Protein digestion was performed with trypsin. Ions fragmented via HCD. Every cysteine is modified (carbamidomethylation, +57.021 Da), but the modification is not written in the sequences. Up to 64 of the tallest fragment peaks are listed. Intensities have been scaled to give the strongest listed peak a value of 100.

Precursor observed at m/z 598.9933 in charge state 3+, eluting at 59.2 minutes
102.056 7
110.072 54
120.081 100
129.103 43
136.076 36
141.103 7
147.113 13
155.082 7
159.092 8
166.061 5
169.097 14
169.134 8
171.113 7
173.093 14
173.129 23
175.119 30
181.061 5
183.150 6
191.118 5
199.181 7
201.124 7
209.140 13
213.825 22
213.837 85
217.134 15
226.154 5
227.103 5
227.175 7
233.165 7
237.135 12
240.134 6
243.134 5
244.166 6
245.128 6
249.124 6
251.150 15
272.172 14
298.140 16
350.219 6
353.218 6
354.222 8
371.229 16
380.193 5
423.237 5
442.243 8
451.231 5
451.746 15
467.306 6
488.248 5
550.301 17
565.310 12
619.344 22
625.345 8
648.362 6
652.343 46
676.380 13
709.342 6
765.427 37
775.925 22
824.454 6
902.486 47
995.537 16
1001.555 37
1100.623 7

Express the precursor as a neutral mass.
Applying (m/z − 1.00728) × 3 yields 1793.958 Da.

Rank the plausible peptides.
FPAEIHVVHLSTAFAR
Confidence: firm

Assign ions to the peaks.
175.119 y_1 | 565.310 y_5 | 652.343 y_6 | 765.427 y_7 | 902.486 y_8 | 451.746 y_8^2 | 1001.555 y_9 | 1100.623 y_10 | 619.344 y_11^2 | 775.925 y_14^2 | 824.454 y_15^2 | 245.128 b_2 | 217.134 a_2 | 141.103 internal-PA-CO | 155.082 internal-TA-H2O | 169.097 internal-PA | 173.093 internal-TA | 173.129 internal-LS-CO | 201.124 internal-LS | 209.140 internal-HV-CO | 237.135 internal-HV | 243.134 internal-EI | 251.150 internal-IH | 298.140 internal-PAE | 350.219 internal-IHV | 380.193 internal-EIH | 451.231 internal-AEIH | 102.056 Imm-E | 110.072 Imm-H | 120.081 Imm-F